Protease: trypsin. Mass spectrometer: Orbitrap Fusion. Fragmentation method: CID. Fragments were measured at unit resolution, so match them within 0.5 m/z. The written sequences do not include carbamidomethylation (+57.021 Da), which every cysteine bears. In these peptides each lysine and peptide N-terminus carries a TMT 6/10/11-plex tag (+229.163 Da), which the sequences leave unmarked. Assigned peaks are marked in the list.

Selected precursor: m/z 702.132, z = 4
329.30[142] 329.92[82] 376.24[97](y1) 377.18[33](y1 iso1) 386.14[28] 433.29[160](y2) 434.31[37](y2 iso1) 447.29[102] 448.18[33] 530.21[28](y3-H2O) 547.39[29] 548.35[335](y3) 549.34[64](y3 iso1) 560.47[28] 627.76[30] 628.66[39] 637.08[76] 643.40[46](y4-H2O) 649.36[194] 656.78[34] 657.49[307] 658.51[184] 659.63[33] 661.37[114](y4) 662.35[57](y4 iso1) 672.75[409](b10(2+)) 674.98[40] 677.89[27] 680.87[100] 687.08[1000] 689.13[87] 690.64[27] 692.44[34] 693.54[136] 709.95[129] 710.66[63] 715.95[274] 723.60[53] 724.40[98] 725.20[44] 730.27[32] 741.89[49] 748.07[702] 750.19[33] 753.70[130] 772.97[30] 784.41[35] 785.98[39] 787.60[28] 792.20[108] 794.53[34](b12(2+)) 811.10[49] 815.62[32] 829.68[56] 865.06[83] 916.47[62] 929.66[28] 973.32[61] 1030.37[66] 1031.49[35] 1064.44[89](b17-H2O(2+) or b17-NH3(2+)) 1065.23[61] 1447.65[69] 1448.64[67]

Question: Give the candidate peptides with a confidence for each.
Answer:
- IQIM[+15.9949]HAFSVAPFDQNLSIDGK | 99%

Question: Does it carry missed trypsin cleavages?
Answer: No missed cleavages.

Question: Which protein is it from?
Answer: Ubiquitin carboxyl-terminal hydrolase 48 (USP48, Q86UV5), residues 960 to 980.

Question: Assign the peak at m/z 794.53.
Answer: The ion observed at m/z 794.53 is b12(2+). It represents the first 12 residues (IQIMHAFSVAPF), charge 2+.

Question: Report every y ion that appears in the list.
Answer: y1, y2, y3 and y4.